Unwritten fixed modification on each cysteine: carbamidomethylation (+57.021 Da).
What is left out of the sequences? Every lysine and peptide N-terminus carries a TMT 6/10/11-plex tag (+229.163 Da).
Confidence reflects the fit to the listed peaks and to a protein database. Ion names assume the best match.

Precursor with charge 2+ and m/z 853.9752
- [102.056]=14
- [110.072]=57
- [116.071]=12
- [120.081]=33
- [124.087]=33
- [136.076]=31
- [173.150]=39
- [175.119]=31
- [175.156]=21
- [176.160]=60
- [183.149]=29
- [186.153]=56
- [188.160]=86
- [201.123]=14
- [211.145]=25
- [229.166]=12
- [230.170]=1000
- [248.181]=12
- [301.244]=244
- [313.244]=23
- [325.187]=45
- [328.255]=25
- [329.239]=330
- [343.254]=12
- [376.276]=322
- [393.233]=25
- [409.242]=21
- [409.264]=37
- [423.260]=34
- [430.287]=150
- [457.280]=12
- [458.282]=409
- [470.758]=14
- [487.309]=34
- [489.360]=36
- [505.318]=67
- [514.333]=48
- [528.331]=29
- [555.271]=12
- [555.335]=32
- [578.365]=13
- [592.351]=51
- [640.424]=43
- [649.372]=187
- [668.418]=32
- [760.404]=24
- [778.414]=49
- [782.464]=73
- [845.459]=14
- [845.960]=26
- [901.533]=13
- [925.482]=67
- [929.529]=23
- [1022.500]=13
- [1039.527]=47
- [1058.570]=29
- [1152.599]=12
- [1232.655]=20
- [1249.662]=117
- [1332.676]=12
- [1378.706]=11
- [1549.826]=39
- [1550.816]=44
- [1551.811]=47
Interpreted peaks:
376.276: y1
505.318: y2
592.351: y3
649.372: y4
778.414: y5
925.482: y6
1039.527: y7
1249.662: y9
1378.706: y10
329.239: b1
458.282: b2
555.335: b3
668.418: b4
782.464: b5
929.529: b6
1058.570: b7
487.309: y2-H2O
760.404: y5-H2O
1022.500: y7-NH3
301.244: a1
430.287: a2
640.424: a4
901.533: a6
845.459: precursor-NH3++
183.149: internal PL-CO
211.145: internal PL
325.187: internal PLN
102.056: immonium E
120.081: immonium F
230.170: whole tag
845.960: precursor-NH3++ isotope
Best candidate: VEPLNFEGSEK (0.99)
PTMs: only the fixed ones | Molecular formula: C71[13C]8H125N15[15N]2O24 | Error: +3.9 ppm | Explained intensity: 78% | Bonds covered: 10 of 10 | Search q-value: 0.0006 | Source protein: Beta-hexosaminidase subunit beta (Hexb, P20060) | Neutral mass: 1705.936 Da | Residues the ladder does not order: none

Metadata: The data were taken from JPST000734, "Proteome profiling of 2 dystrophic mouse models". Taxonomy: Mus musculus. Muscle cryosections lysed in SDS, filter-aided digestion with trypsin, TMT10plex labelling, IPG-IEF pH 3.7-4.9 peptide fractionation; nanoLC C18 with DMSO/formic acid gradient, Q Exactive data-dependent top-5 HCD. The sample: strain: C57BL/6 background; material: tibialis anterior muscle; health: mixed: healthy and Duchenne muscular dystrophy models; time: 80 weeks of age; multiplexed genotypes: wild type, mdx, mdx52 (3 mice each); fraction: IEF fraction 38. Protease: trypsin. For these measurements the instrument was Q Exactive and fragmentation was done by HCD.